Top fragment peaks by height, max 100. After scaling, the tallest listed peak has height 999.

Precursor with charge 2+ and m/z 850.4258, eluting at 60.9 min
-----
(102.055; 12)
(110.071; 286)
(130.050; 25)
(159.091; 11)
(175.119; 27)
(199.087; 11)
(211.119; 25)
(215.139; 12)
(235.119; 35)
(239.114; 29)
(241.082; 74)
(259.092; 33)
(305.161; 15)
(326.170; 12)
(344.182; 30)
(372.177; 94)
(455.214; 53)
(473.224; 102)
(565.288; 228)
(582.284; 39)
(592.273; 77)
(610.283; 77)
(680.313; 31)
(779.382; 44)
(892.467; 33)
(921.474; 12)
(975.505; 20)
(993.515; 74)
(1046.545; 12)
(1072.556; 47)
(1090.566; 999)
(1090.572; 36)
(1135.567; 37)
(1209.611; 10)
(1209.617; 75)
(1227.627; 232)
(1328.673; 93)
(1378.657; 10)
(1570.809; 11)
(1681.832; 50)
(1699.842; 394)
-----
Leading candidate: [Acetyl]-SELTHPTIVDGWFR
Assignment confidence: 99%
Modifications: acetylation on the N-terminus
Molecular formula: C78H114N20O23
Error: +0.3 ppm
Intensity explained: 96%
Bonds covered: 12 of 13
Measured neutral mass: 1698.837 Da
Peak identities: {"102.055": "a1", "110.071": "immonium H", "130.050": "b1", "159.091": "immonium W", "175.119": "y1", "211.119": "TH-CO internal", "215.139": "LT internal", "235.119": "HP internal", "239.114": "TH internal", "241.082": "b2-H2O", "259.092": "b2", "305.161": "y2-NH3", "344.182": "a3", "372.177": "b3", "455.214": "b4-H2O", "473.224": "b4", "565.288": "y4", "582.284": "a5", "592.273": "b5-H2O", "610.283": "b5", "680.313": "y5", "779.382": "y6", "892.467": "y7", "921.474": "b8", "975.505": "y8-H2O", "993.515": "y8", "1072.556": "y9-H2O", "1090.566": "y9", "1135.567": "b10", "1209.617": "y10-H2O", "1227.627": "y10", "1328.673": "y11", "1378.657": "b12", "1570.809": "y13", "1699.842": "prec"}

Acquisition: Digested with trypsin.